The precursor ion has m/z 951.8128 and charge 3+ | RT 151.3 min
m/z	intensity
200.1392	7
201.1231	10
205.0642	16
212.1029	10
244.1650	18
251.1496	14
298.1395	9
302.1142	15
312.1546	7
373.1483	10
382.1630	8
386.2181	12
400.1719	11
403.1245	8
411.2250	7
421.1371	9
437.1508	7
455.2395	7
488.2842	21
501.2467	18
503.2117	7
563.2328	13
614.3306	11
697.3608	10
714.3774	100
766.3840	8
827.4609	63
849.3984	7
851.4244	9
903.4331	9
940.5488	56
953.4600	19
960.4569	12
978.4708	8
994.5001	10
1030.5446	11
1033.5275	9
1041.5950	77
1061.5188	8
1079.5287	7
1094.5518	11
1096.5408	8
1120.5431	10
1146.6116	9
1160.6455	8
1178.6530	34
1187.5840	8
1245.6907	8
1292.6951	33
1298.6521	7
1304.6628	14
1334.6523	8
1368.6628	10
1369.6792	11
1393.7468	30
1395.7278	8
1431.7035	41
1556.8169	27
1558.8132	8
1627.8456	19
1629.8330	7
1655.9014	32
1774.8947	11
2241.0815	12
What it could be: {"KAWDISYNTFAYTNHTILPEALER": 0.99}
Modifications: none
Matched intensity: 60%
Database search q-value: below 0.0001
Protein match: Alpha-1,4 glucan phosphorylase (A0A3Q0KNL7)
Residues: 357-380
Precursor neutral mass: 2852.417 Da
Order not shown by the fragments: K1-A2, S6-N8, P19-E20, A21-R24
Peak labels: 488.2842 y4, 714.3774 y6 +PE, 827.4609 y7 +L, 940.5488 y8 +I, 1041.5950 y9 +T, 1178.6530 y10 +H, 1292.6951 y11 +N, 1393.7468 y12 +T, 1556.8169 y13 +Y, 1627.8456 y14 +A, 1774.8947 y15 +F, 1120.5431 y19++, 200.1392 b2 +KA, 386.2181 b3 +W, 501.2467 b4 +D, 614.3306 b5 +I, 978.4708 b8 +SYN, 1079.5287 b9 +T, 697.3608 y6-NH3, 1160.6455 y10-H2O, 960.4569 b8-H2O, 1061.5188 b9-H2O, 201.1231 internal-IS, 298.1395 internal-PEA, 302.1142 internal-WD, 373.1483 internal-AWD, 411.2250 internal-LPEA

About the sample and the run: The sample analysed here came from Schistosoma mansoni. The sample: material: male head; time: adult, 45 days after mouse infection; sex: male. Digestion protease: trypsin.